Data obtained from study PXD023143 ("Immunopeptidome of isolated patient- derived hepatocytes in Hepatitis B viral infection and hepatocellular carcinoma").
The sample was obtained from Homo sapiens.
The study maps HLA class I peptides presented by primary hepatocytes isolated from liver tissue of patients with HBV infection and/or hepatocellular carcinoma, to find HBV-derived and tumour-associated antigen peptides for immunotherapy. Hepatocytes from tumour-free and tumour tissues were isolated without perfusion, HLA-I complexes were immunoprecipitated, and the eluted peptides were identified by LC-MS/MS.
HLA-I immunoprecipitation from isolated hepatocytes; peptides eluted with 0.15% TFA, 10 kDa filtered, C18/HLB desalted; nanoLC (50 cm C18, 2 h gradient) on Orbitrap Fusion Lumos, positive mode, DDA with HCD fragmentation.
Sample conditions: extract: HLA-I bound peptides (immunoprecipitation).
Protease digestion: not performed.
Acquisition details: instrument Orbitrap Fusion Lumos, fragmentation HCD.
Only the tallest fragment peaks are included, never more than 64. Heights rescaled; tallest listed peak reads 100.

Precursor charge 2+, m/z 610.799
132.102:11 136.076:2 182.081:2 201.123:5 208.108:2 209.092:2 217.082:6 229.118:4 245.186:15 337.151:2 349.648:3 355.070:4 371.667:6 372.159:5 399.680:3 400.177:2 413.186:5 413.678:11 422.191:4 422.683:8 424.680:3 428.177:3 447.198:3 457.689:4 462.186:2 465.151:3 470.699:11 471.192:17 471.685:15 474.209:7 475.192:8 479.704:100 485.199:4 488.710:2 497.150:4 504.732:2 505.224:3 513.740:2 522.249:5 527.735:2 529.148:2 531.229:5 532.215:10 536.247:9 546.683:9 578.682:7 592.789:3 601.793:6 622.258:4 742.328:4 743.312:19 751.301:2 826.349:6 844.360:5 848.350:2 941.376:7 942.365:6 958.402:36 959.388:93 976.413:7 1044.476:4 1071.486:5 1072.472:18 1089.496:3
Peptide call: QPEHGPNTDLL
Estimated probability: 60%
Identified fragments: y1 132.102 | int DL-CO 201.123 | b2-H2O 208.108 | b2-NH3 209.092 | int TD 217.082 | int DL 229.118 | y2 245.186 | b3-H2O 337.151 | b7-H2O^2+ 371.667 | b7-NH3^2+ 372.159 | b8-H2O^2+ 422.191 | b8-NH3^2+ 422.683 | int PNTD 428.177 | b4-H2O 474.209 | b4-NH3 475.192 | b9-H2O^2+ 479.704 | b9^2+ 488.710 | b5-H2O 531.229 | b5-NH3 532.215 | b10-H2O^2+ 536.247 | p-H2O^2+ 601.793 | b7-H2O 742.328 | b7-NH3 743.312 | b8-NH3 844.360 | b9-H2O 958.402 | b9-NH3 959.388 | b9 976.413 | b10-H2O 1071.486 | b10-NH3 1072.472 | b10 1089.496